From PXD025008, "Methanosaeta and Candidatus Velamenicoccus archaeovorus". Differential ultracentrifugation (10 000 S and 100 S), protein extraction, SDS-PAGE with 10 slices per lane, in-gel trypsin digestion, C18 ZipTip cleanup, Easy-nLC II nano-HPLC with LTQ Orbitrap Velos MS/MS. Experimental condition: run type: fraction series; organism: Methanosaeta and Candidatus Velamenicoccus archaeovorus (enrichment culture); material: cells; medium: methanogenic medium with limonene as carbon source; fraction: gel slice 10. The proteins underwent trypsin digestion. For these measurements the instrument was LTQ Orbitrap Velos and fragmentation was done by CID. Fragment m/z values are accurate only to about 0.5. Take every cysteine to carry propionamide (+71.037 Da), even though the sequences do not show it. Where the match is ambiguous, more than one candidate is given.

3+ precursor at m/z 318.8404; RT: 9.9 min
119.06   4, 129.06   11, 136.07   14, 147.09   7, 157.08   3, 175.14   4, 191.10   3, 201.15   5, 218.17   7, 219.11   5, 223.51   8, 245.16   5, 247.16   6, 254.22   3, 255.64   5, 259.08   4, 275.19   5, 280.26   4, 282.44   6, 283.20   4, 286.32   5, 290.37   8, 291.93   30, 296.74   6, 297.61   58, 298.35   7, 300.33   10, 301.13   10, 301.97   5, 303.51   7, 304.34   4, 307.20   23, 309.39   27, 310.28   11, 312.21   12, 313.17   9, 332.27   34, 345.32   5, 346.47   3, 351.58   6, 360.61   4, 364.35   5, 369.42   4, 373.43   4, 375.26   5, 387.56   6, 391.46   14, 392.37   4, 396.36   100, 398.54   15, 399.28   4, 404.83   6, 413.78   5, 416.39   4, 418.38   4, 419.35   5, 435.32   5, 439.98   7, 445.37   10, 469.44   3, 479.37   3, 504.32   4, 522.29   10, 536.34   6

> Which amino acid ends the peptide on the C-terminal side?
That is lysine (K).

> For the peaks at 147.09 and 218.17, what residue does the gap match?
The step is 71.08; alanine (A) has residue mass 71.04 and matches it.

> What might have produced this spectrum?
YKAM(+15.99)LNAK (0.99)

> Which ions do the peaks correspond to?
147.09	y(1) +K
218.17	y(2) +A
445.37	y(4) +LN
223.51	y(4) 2+
396.36	y(7) 2+ +KAM(+15.99)
312.21	b(5) 2+
129.06	y(1)-H2O
332.27	y(3) or y(6) 2+
136.07	imm. Y

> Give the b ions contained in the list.
b5.

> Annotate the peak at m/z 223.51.
m/z 223.51 is labelled y(4) 2+, which refers to the last 4 residues (LNAK), charge 2+.